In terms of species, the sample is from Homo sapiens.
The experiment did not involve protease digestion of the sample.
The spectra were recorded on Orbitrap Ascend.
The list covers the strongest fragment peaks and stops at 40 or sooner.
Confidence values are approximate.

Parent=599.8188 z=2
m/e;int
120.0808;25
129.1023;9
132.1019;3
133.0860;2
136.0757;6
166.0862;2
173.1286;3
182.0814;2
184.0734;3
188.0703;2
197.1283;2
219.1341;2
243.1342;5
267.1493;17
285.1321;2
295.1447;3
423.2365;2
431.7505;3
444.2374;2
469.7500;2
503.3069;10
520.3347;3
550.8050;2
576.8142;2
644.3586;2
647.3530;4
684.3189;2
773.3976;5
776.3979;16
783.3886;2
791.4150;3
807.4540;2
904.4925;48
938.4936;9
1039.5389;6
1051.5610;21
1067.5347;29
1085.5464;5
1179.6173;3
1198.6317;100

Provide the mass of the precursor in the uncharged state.
First m/z − 1.00728, then × 2: 1197.623 Da.

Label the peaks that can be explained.
132.1019 -> y1, 647.3530 -> y5, 776.3979 -> y6, 904.4925 -> y7, 1051.5610 -> y8, 295.1447 -> b2, 423.2365 -> b3, 807.4540 -> b6, 938.4936 -> b7, 469.7500 -> b7 2+, 1067.5347 -> b8, 243.1342 -> y2-H2O, 444.2374 -> y7-NH3 2+, 267.1493 -> a2, 1039.5389 -> a8, 1198.6317 -> parent, 120.0808 -> immonium F

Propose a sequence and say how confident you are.
* FFKERVMEI (prob. 0.99)